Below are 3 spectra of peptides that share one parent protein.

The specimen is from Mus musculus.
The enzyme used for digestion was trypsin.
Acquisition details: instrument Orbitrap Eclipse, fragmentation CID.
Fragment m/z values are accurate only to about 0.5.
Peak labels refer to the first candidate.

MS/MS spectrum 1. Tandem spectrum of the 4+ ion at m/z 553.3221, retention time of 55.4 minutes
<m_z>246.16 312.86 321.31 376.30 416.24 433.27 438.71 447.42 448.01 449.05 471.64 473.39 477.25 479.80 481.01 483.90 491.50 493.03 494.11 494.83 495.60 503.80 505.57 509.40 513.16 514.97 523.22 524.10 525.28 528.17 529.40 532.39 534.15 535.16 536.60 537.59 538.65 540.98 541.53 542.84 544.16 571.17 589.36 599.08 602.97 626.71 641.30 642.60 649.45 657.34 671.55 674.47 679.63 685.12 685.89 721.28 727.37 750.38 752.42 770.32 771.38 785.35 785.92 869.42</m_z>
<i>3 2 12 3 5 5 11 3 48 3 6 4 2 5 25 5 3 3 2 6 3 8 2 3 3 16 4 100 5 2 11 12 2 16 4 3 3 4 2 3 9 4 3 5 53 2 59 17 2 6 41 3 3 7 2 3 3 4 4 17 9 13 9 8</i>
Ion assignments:
y_3	416.24
y_4	544.16
y_5	641.30
y_5^2	321.31
y_6	770.32
y_7	869.42
b_5^2	529.40
b_6^2	602.97
b_7^2	671.55
b_7^3	448.01
b_8^3	481.01
b_9^2	785.35
b_9^3	524.10
y_6 iso1	771.38
Likeliest peptide: [TMT6plex]-K[TMT6plex]IEEVFHVEPQLQR
Match confidence: 0.99

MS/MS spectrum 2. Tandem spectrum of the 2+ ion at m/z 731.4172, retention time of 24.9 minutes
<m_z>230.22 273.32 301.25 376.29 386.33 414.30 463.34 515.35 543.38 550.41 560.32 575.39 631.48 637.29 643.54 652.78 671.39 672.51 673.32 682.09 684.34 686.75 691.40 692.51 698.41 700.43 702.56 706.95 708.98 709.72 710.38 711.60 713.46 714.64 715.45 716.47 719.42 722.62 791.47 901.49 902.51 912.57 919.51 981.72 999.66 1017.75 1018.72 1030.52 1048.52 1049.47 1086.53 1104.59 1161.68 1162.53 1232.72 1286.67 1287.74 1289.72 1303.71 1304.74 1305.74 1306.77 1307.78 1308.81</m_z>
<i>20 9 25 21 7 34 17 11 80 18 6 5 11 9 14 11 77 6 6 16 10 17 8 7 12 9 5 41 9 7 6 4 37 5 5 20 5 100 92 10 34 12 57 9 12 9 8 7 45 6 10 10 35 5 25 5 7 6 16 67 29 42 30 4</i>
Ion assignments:
y_1	376.29
y_2	463.34
y_3	550.41
y_4	637.29
y_6	791.47
y_7	919.51
y_8	1048.52
y_9	1161.68
b_1	301.25
b_2	414.30
b_3	543.38
b_4	671.39
b_7	912.57
b_8	999.66
b_9	1086.53
y_5-H2O	716.47
y_7-H2O	901.49
y_7-NH3	902.51
y_8-H2O	1030.52
b_5-H2O	710.38
a_1	273.32
a_2	386.33
a_3	515.35
a_5	700.43
prec-H2O^2	722.62
b_4 iso1	672.51
y_8 iso1	1049.47
y_9 iso1	1162.53
Likeliest peptide: [TMT6plex]-ALEQGPSSSK[TMT6plex]
Match confidence: 0.99

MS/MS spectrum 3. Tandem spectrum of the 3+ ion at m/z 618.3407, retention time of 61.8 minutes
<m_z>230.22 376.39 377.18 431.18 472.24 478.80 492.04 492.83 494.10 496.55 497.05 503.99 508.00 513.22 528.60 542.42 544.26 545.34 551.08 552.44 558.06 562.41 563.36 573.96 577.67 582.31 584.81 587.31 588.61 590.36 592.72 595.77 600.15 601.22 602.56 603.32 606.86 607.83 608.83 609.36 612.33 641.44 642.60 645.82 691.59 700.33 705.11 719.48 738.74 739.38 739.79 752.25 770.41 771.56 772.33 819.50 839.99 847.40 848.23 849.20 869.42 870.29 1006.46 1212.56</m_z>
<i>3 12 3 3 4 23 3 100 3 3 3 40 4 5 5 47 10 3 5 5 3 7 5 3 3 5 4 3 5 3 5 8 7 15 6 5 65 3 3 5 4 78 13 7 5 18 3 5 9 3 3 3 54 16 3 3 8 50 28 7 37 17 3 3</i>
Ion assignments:
y_4	544.26
y_5	641.44
y_6	770.41
y_7	869.42
y_8	1006.46
y_8^2	503.99
b_2	472.24
b_3	601.22
b_4	700.33
b_5	847.40
b_6^2	492.83
b_7^2	542.42
b_8	1212.56
b_8^2	606.86
b_10^2	719.48
b_12^2	839.99
y_4 iso1	545.34
y_5 iso1	642.60
y_6 iso1	771.56
b_5 iso1	848.23
y_7 iso1	870.29
Likeliest peptide: [TMT6plex]-IEEVFHVEPQLQR
Match confidence: 0.99

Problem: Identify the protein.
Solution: E3 ubiquitin-protein ligase UHRF1 (Uhrf1, Q8VDF2).

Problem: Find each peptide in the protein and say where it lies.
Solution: KIEEVFHVEPQLQR (31-44), IEEVFHVEPQLQR (32-44), ALEQGPSSSK (632-641).

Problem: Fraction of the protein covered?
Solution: The protein has 782 residues and they cover 24 of them (3%).